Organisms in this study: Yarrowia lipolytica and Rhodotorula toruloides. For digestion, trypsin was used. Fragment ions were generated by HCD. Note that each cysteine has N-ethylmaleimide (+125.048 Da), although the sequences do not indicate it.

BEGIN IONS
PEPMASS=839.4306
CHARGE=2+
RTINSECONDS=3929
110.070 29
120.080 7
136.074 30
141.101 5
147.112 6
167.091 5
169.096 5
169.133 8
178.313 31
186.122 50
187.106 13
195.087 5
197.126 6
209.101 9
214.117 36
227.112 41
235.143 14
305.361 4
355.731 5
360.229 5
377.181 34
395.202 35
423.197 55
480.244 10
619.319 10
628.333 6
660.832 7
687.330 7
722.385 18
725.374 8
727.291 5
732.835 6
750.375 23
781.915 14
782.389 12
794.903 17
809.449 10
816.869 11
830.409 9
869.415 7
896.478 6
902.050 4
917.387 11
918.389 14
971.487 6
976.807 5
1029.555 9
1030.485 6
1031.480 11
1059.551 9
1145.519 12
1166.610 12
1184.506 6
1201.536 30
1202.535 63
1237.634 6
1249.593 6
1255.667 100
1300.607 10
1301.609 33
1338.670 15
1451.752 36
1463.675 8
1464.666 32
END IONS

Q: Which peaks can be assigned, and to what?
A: {"y2": 227.112, "y8": 809.449, "y9": 896.478, "y10": 1059.551, "y12": 1255.667, "y12²⁺": 628.333, "y14²⁺": 725.374, "y15²⁺": 781.915, "b4": 423.197, "b6": 619.319, "b7": 782.389, "b8": 869.415, "b13": 1338.670, "b14": 1451.752, "b15²⁺": 794.903, "y2-H2O": 209.101, "y12-H2O": 1237.634, "b13-H2O²⁺": 660.832, "a4": 395.202, "immonium H": 110.070, "immonium Y": 136.074}

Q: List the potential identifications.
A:
1) DLGHPVYSPLSTAIHA	99%

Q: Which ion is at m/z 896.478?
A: At m/z 896.478: y9, corresponding to the last 9 residues (SPLSTAIHA), charge 1+.

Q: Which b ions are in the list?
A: b4, b6, b7, b8, b13, b14 and b15.